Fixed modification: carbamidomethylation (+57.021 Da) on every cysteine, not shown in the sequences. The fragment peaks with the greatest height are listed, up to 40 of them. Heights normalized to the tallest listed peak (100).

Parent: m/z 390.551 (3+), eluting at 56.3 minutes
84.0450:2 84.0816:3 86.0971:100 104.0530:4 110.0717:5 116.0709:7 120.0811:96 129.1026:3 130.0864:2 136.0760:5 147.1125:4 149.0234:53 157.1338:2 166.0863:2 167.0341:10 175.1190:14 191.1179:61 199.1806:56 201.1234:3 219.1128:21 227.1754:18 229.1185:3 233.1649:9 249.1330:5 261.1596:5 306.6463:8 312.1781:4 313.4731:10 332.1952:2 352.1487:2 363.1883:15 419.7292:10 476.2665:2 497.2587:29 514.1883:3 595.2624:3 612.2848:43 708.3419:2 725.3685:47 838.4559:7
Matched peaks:
175.1190 y1 +R
312.1781 y2 +H
497.2587 y4 +GQ
249.1330 y4++
612.2848 y5 +D
306.6463 y5++
725.3685 y6 +I
363.1883 y6++
838.4559 y7 +I
419.7292 y7++
219.1128 b2 +AF
332.1952 b3 +L
595.2624 y5-NH3
708.3419 y6-NH3
191.1179 a2
199.1806 internal-LI-CO
201.1234 internal-ID-CO
227.1754 internal-LI
229.1185 internal-ID
233.1649 internal-FL-CO
261.1596 internal-FL
84.0450 Imm-Q-NH3
86.0971 Imm-L/I
110.0717 Imm-H
120.0811 Imm-F
Peptide matches:
1. AFLIIDGQHR - 99%
Modifications: none | Observed mass: 1168.631 Da

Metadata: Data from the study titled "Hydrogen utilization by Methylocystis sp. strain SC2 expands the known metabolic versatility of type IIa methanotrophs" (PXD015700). Sample origin: Methylocystis hydrogenophila. Sample details: strain: SC2; material: cells. The protease used was trypsin. The spectra were recorded on Q Exactive.